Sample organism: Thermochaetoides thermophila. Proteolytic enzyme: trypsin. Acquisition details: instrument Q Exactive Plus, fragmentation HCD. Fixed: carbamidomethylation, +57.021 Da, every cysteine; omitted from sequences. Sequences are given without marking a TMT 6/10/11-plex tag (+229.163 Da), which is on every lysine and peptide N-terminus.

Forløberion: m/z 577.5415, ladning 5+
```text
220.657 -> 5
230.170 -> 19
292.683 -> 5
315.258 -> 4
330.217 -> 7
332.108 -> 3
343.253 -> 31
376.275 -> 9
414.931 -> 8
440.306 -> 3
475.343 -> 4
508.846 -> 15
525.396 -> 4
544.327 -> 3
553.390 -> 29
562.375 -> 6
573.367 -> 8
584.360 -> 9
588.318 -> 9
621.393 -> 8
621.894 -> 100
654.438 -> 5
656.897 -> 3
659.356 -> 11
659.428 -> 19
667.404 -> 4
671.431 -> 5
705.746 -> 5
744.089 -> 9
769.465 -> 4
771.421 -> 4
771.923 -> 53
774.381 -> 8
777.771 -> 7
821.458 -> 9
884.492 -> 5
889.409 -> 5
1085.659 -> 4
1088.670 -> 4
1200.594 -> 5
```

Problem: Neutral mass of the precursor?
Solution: The neutral mass is 2882.671 Da, from (m/z − 1.00728) × 5.

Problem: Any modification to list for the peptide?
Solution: No.

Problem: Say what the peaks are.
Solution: 376.275 [y1], 475.343 [y2], 562.375 [y3], 659.428 [y4], 330.217 [y4++], 508.846 [y5++], 573.367 [y6++], 621.894 [y7++], 414.931 [y7+++], 671.431 [y8++], 667.404 [y12+++], 705.746 [y13+++], 744.089 [y14+++], 777.771 [y15+++], 343.253 [b1], 440.306 [b2], 553.390 [b3], 654.438 [b4], 769.465 [b5], 884.492 [b6], 656.897 [b8++], 771.923 [b10++], 821.458 [b11++], 315.258 [a1], 525.396 [a3], 332.108 [int TDD], 544.327 [int DAK], 584.360 [int PEK], 588.318 [int KDD], 659.356 [int DDAK], 230.170 [intact tag]

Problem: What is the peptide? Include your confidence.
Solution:
  LPITDDAKDDVPEKPSVK (99%)